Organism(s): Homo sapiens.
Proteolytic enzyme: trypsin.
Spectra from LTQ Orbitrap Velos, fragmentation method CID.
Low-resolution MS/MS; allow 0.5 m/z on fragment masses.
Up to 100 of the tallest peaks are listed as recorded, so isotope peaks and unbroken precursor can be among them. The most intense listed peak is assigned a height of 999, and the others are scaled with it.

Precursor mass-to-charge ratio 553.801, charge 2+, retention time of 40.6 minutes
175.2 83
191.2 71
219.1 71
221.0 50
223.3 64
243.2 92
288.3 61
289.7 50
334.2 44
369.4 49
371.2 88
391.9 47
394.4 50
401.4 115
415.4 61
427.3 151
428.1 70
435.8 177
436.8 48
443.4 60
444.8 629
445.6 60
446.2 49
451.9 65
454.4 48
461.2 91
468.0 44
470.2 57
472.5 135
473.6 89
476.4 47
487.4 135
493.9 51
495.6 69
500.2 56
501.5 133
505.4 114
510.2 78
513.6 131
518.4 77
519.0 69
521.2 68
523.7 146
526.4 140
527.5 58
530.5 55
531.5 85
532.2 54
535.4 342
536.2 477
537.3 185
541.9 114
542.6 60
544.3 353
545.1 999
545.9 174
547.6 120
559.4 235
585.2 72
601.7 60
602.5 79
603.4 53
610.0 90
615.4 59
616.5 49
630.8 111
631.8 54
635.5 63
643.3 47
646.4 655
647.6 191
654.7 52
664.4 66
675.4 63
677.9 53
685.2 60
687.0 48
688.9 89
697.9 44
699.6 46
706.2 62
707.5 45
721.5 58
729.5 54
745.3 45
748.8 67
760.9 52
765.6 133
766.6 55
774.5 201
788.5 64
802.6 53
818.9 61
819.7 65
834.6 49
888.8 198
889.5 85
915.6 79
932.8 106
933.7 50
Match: AFNQSSALIR 0.99
Mods: none; Chemical formula: C48H79N15O15; Explained intensity: 37%; Stretches of unproven order: A1-F2
Annotation: y(1) 175.2; y(2) 288.3; y(3) 401.4; y(4) 472.5; y(5) 559.4; y(6) 646.4; y(7) 774.5; y(8) 888.8; y(8)²⁺ 444.8; b(2) 219.1; b(4) 461.2; b(9) 932.8; y(4)-H2O 454.4; b(4)-H2O 443.4; b(9)-NH3 915.6; a(2) 191.2; prec-H2O²⁺ 545.1; y(6) 13C 647.6; b(9) 13C 933.7